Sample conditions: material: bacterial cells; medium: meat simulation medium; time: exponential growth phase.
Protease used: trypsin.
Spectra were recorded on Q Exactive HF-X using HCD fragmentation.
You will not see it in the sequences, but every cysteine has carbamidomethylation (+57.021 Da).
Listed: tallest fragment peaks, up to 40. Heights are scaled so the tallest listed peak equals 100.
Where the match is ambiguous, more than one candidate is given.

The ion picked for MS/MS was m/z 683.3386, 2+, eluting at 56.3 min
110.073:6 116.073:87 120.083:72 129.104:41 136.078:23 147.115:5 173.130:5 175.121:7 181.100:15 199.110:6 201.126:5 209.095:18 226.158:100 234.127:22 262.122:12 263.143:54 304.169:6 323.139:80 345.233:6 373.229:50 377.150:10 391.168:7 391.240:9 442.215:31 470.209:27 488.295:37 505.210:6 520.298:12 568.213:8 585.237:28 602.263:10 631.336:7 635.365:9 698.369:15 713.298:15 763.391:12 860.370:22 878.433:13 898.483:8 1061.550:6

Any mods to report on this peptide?
No reportable modification.

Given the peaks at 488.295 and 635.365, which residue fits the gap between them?
For a gap of 147.070, the match is phenylalanine (F), with residue mass 147.068.

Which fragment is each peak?
116.073: y1 +P, 263.143: y2 +F, 391.240: y3 +K, 488.295: y4 +P, 635.365: y5 +F, 373.229: y3-H2O, 209.095: b2-H2O, 323.139: b3-H2O, 470.209: b4-H2O, 585.237: b5-H2O, 713.298: b6-H2O, 860.370: b7-H2O, 199.110: a2, 226.158: internal PK, 234.127: internal NF-CO, 262.122: internal NF, 377.150: internal NFD, 391.168: internal FDQ, 505.210: internal NFDQ, 520.298: internal FPKF, 602.263: internal PNFDQ, 120.083: imm. F

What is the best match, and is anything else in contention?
{"EPNFDQFPKFP": "99%"}

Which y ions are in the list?
y1, y2, y3, y4 and y5.

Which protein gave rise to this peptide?
1,4-dihydroxy-2-naphthoyl-CoA synthase (menB, A0A1D2LP08, Brochothrix thermosphacta), residues 263 to 273.

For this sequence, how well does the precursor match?
The calculated m/z equals 683.3273; accordingly, the error equals +16.5 ppm.